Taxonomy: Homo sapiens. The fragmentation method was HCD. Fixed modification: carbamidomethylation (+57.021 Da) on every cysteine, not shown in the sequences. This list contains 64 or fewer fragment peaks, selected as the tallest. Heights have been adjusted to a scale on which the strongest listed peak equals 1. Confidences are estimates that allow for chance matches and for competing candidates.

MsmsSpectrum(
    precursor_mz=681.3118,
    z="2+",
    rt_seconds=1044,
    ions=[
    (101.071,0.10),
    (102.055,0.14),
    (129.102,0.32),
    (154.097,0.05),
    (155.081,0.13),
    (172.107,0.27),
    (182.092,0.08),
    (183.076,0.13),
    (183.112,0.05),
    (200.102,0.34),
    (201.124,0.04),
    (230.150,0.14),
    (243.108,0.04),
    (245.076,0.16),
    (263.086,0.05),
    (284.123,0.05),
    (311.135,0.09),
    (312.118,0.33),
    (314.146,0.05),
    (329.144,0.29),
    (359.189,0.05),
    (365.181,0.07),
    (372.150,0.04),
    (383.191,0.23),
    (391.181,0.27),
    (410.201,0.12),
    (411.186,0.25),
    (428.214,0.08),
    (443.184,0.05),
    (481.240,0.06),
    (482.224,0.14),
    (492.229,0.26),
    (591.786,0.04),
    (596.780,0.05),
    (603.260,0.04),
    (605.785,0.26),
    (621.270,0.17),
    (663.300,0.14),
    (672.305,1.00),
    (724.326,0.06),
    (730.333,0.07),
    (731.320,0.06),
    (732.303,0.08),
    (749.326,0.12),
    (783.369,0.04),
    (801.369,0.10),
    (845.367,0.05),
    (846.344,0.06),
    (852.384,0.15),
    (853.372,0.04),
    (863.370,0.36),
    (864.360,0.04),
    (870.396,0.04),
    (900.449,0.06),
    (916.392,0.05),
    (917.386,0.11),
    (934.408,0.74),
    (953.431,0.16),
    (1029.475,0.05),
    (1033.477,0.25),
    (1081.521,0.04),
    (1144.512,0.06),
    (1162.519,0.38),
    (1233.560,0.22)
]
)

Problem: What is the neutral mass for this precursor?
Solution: First m/z − 1.00728, then × 2: 1360.609 Da.

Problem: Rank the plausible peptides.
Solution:
  QAEVANQETKED: 99%

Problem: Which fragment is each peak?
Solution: 263.086 = y2 +ED | 391.181 = y3 +K | 492.229 = y4 +T | 621.270 = y5 +E | 749.326 = y6 +Q | 863.370 = y7 +N | 934.408 = y8 +A | 1033.477 = y9 +V | 1162.519 = y10 +E | 1233.560 = y11 +A | 200.102 = b2 +QA | 329.144 = b3 +E | 428.214 = b4 +V | 870.396 = b8 | 245.076 = y2-H2O | 603.260 = y5-H2O | 731.320 = y6-H2O | 732.303 = y6-NH3 | 845.367 = y7-H2O | 846.344 = y7-NH3 | 916.392 = y8-H2O | 917.386 = y8-NH3 | 1144.512 = y10-H2O | 182.092 = b2-H2O | 183.076 = b2-NH3 | 311.135 = b3-H2O | 312.118 = b3-NH3 | 410.201 = b4-H2O | 411.186 = b4-NH3 | 481.240 = b5-H2O | 482.224 = b5-NH3 | 724.326 = b7-NH3 | 852.384 = b8-H2O | 853.372 = b8-NH3 | 953.431 = b9-H2O | 1081.521 = b10-H2O | 605.785 = b11-H2O^2 | 101.071 = a1 | 172.107 = a2 | 672.305 = parent-H2O^2 | 230.150 = int(TK) | 243.108 = int(NQ) | 314.146 = int(ANQ) | 359.189 = int(ETK) | 372.150 = int(NQE) | 443.184 = int(ANQE) | 102.055 = Imm-E

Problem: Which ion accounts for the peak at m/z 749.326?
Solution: m/z 749.326 is due to y6, that is, the last 6 residues (QETKED), charge 1+.

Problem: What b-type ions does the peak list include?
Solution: b2, b3, b4 and b8.

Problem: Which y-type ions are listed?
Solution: y2, y3, y4, y5, y6, y7, y8, y9, y10 and y11.